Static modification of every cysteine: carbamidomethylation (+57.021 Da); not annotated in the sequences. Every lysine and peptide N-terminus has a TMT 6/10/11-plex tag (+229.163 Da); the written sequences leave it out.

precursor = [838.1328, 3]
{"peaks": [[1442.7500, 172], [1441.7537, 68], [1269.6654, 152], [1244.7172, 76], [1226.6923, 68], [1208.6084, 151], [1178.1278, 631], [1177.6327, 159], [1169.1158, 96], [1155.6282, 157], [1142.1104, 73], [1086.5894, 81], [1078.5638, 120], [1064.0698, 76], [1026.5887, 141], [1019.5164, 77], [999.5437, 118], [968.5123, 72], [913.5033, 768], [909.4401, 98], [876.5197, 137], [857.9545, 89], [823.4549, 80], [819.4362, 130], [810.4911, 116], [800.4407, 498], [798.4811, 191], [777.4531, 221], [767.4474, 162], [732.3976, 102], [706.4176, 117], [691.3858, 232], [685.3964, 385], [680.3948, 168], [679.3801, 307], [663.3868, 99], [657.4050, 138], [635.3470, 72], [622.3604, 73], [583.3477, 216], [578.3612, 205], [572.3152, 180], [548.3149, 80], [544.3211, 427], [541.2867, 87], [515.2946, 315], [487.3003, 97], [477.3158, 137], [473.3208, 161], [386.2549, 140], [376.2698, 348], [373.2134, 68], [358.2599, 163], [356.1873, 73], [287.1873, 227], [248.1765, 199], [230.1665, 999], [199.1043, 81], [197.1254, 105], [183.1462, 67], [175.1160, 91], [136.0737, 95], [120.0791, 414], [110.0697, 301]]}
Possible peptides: {"GVEGLIDIENPNRVAQTTK": "very strong"}
Modified residues: only the fixed ones | Formula: C103[13C]8H188N28[15N]2O35 | Theoretical neutral mass: 2511.4062 Da | Error: -11.8 ppm | Bonds covered: 16 of 18 | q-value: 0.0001 | Protein's organism: Mus musculus
Marked peaks: 230.1665: cleaved tag | 287.1873: b1 | 358.2599: a2 | 376.2698: y1 | 386.2549: b2 | 477.3158: y2 | 487.3003: a3 | 515.2946: b3 | 544.3211: a4 | 572.3152: b4 | 578.3612: y3 | 622.3604: y9^2 | 657.4050: a5 | 679.3801: y10^2 | 685.3964: b5 | 706.4176: y4 | 777.4531: y5 | 798.4811: b6 | 800.4407: y12^2 | 857.9545: y13^2 | 876.5197: y6 | 913.5033: b7 | 999.5437: y16^2 | 1026.5887: b8 | 1064.0698: y17^2 | 1155.6282: b9 | 1226.6923: y9-17 | 1269.6654: b10

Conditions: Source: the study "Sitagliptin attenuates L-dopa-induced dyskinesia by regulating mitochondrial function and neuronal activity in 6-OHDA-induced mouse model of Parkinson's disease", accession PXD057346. The sample is from Mus musculus. Conditions of this sample: run type: fraction series; material: striatum; mixed conditions: vehicle + L-dopa and sitagliptin + L-dopa; fraction: fraction 01. Proteolysis: trypsin. Mass spectrometer: Orbitrap Exploris 240. Fragmentation method: HCD.